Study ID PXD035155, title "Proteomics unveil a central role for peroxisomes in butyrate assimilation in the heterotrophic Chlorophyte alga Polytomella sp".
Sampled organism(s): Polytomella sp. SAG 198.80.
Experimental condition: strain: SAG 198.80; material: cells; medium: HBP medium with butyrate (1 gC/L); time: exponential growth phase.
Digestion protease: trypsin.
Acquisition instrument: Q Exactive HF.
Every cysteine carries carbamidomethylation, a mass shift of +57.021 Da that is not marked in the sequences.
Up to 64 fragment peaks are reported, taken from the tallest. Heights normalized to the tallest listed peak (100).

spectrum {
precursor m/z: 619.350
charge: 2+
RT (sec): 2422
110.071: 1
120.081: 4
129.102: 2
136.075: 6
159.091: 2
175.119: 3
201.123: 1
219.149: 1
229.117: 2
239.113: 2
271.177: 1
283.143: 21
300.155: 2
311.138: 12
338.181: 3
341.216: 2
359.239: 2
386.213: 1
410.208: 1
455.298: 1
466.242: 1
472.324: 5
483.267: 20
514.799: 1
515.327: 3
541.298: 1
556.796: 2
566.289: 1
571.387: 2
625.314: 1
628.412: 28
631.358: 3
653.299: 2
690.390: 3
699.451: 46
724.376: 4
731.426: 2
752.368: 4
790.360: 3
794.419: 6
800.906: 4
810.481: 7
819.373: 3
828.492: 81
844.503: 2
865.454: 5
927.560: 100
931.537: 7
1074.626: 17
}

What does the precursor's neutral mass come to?
1236.685 Da, where the mass equals 2 times (m/z − 1.00728).

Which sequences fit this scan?
1. YFVEAGVLAIR (0.99)

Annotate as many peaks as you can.
120.081 -> imm(F) | 136.075 -> imm(Y) | 175.119 -> y1 | 201.123 -> internal VE-CO | 229.117 -> internal VE | 271.177 -> y2-NH3 | 283.143 -> a2 | 300.155 -> internal VEA | 311.138 -> b2 | 341.216 -> internal AGVL | 359.239 -> y3 | 410.208 -> b3 | 455.298 -> y4-NH3 | 472.324 -> y4 | 571.387 -> y5 | 628.412 -> y6 | 699.451 -> y7 | 810.481 -> y8-H2O | 828.492 -> y8 | 927.560 -> y9 | 1074.626 -> y10

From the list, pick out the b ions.
b2 and b3.

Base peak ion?
m/z 927.560 corresponds to y9, i.e. the last 9 residues (VEAGVLAIR), charge 1+.